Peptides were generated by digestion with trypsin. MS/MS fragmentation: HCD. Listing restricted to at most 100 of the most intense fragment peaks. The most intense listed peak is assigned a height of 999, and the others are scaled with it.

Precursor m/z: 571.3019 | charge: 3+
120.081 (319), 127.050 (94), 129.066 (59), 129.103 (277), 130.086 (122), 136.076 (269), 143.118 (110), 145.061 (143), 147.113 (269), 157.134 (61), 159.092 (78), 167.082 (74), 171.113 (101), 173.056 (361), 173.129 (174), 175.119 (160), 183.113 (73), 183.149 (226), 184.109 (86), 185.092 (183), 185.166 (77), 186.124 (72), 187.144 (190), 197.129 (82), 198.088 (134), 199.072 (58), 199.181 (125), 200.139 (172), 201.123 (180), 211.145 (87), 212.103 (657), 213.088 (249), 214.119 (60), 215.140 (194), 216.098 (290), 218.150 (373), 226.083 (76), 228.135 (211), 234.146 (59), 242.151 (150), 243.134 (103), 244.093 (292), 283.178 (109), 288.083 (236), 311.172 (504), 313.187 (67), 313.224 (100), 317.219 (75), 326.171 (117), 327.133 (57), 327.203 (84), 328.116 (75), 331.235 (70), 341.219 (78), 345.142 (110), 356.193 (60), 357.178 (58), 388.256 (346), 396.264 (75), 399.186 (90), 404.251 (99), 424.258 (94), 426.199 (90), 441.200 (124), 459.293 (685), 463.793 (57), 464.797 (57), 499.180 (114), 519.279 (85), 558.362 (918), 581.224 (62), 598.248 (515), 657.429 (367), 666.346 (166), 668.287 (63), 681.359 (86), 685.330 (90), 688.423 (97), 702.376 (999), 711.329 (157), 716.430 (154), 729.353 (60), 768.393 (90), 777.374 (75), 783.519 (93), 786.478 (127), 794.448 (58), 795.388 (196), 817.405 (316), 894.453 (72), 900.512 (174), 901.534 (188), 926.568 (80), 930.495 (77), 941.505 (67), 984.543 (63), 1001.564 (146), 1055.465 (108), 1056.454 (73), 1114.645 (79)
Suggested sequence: DGDPNVLTNEVVAGIAK
Conf.: 99%
Other contenders: -
Mass error: +2.9 ppm
Order not fixed by the main ion series: D1-G2, P4-N5
What each peak is:
- y1+, 147.113
- y2+, 218.150
- y3+, 331.235
- y4+, 388.256
- y5+, 459.293
- y6+, 558.362
- y7+, 657.429
- y8+, 786.478
- y9+, 900.512
- y10+, 1001.564
- y11+, 1114.645
- b2+, 173.056
- b3+, 288.083
- b5+, 499.180
- b6+, 598.248
- b7+, 711.329
- b10+, 1055.465
- y1-H2O+, 129.103
- y1-NH3+, 130.086
- y2-H2O+, 200.139
- y2-NH3+, 201.123
- y3-H2O+, 313.224
- y10-NH3+, 984.543
- b6-NH3+, 581.224
- a2+, 145.061
- int. VAG, 228.135
- int. AGI, 242.151
- int. PNV, 311.172
- int. AGIA, 313.187
- int. DPN, 327.133
- int. NVL, 327.203
- int. VAGI, 341.219
- int. TNE, 345.142
- int. PNVL, 424.258
- int. DPNV, 426.199